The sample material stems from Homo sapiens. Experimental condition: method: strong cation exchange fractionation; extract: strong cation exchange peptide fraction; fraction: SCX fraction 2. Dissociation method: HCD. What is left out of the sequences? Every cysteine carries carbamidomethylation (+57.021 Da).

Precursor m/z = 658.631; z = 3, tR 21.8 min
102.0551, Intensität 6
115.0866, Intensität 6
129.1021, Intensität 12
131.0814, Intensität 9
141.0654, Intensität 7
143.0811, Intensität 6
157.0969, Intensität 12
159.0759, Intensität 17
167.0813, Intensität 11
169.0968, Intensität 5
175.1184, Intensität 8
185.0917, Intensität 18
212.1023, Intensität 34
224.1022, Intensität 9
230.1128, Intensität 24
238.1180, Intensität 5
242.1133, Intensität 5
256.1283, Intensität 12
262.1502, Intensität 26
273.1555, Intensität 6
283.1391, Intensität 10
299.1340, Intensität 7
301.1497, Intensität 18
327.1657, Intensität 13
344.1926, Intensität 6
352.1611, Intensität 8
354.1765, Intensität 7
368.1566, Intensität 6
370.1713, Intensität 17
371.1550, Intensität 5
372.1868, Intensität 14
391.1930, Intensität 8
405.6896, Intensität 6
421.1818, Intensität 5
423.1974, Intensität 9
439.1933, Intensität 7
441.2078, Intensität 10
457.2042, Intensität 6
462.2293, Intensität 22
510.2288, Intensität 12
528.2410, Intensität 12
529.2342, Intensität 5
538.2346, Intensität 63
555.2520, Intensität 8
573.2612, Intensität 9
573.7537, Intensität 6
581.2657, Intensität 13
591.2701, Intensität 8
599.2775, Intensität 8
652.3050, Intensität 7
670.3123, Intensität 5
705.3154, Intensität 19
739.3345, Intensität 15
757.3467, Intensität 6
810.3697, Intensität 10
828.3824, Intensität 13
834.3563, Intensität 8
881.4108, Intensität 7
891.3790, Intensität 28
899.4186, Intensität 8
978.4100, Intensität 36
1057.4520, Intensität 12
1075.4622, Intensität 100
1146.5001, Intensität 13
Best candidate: ASAAASGGPSAAPSGENEAESR (prob. 99%)
Molecular formula: C77H124N26O35; Theoretical neutral mass: 1972.8722 Da; Explained intensity: 86%; Bond coverage: 18 of 21; Source protein: Transcription intermediary factor 1-alpha (TRIM24, O15164); Taxon: Homo sapiens; Order not fixed by the main ion series: A1-S2, S6-G8
Interpreted peaks: 102.0551: imm E; 115.0866: int(AA-CO); 131.0814: a2; 141.0654: b2-H2O; 143.0811: int(AA); 157.0969: int(PS-CO); 159.0759: b2; 167.0813: int(PS-H2O); 169.0968: int(AP); 175.1184: y1; 185.0917: int(PS); 212.1023: b3-H2O; 224.1022: int(GPS-H2O); 230.1128: b3; 238.1180: int(PSA-H2O); 242.1133: int(GPS); 256.1283: int(PSA); 262.1502: y2; 273.1555: a4; 283.1391: b4-H2O; 299.1340: int(SGGP); 301.1497: b4; 327.1657: int(PSAA); 344.1926: a5; 354.1765: b5-H2O; 371.1550: int(PSGE); 372.1868: b5; 391.1930: y3; 441.2078: b6-H2O; 462.2293: y4; 529.2342: y10-H2O++; 538.2346: y10++; 555.2520: b8-H2O; 573.2612: b8; 573.7537: y11++; 591.2701: y5; 652.3050: b9-H2O; 670.3123: b9; 705.3154: y6; 739.3345: b10-H2O; 757.3467: b10; 810.3697: b11-H2O; 828.3824: b11; 834.3563: y7; 881.4108: b12-H2O; 891.3790: y8; 899.4186: b12; 978.4100: y9; 1057.4520: y10-H2O; 1075.4622: y10; 1146.5001: y11